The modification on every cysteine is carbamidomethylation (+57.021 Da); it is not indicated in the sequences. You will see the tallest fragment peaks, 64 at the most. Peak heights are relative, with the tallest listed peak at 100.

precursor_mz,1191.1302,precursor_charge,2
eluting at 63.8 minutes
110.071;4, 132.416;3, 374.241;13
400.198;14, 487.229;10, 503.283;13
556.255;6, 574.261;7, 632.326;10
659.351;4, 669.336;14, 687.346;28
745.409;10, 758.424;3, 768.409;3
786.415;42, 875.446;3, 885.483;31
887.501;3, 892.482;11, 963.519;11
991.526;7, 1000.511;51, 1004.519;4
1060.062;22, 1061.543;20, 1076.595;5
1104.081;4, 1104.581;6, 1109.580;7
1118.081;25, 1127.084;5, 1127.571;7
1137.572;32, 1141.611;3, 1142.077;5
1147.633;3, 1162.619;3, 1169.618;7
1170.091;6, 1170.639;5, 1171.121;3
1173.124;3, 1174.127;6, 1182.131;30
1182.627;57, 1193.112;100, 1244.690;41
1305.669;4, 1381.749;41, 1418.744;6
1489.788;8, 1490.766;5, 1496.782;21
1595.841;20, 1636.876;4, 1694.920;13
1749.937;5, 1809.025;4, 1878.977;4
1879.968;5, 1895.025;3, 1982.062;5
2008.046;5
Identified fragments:
* 374.241 = y3
* 503.283 = y4
* 632.326 = y5
* 745.409 = y6
* 892.482 = y7
* 963.519 = y8
* 1076.595 = y9
* 1147.633 = y10
* 1244.690 = y11
* 1381.749 = y12
* 1496.782 = y13
* 1595.841 = y14
* 1694.920 = y15
* 1895.025 = y17
* 1982.062 = y18
* 991.526 = y18++
* 1060.062 = y19++
* 1141.611 = y20++
* 400.198 = b3
* 487.229 = b4
* 574.261 = b5
* 687.346 = b6
* 786.415 = b7
* 885.483 = b8
* 1000.511 = b9
* 1137.572 = b10
* 1305.669 = b12
* 1418.744 = b13
* 1489.788 = b14
* 1749.937 = b16
* 1878.977 = b17
* 2008.046 = b18
* 1004.519 = b18++
* 1061.543 = b19++
* 1118.081 = b20++
* 875.446 = y7-NH3
* 556.255 = b5-H2O
* 669.336 = b6-H2O
* 768.409 = b7-H2O
* 1109.580 = b20-NH3++
* 659.351 = a6
* 758.424 = a7
* 1182.131 = parent-H2O++
* 1182.627 = parent-NH3++
* 110.071 = imm(H)
* 1879.968 = b17 isotope
Match: VYHSSLVVDHPALAFLEENLK
Estimated confidence: near certain
Calculated mass: 2380.2427 Da
Mass error: +1.3 ppm
Explained intensity: 79%
Protein: Volume-regulated anion channel subunit LRRC8B (LRRC8B, Q6P9F7)
Precursor neutral mass: 2380.246 Da
Residues the ladder does not order: none

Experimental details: The sample derives from Homo sapiens. Proteins were cut into peptides with trypsin. The fragmentation method was HCD.